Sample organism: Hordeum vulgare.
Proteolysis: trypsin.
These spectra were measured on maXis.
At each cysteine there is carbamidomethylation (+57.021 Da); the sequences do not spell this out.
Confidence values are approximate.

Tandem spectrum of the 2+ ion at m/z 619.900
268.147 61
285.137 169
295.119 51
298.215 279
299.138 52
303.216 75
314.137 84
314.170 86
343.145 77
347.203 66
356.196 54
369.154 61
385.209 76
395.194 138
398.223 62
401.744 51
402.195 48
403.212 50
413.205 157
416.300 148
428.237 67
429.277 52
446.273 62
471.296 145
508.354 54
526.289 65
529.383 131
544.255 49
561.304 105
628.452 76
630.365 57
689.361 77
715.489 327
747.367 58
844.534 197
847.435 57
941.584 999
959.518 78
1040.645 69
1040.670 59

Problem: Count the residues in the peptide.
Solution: Residues: 11.

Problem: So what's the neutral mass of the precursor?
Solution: Take the m/z, subtract 1.00728, multiply what remains by 2, and you get 1237.785 Da.

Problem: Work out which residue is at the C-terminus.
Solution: R (arginine).

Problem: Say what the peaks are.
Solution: y2 = 303.216, y3 = 416.300, y4 = 529.383, y5 = 628.452, y6 = 715.489, y7 = 844.534, y8 = 941.584, y8^2 = 471.296, y9 = 1040.645, b3 = 298.215, internal PES = 314.137, internal VPES = 413.205, internal PESVL = 526.289

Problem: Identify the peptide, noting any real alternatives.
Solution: VVVPESVLLKR (99%)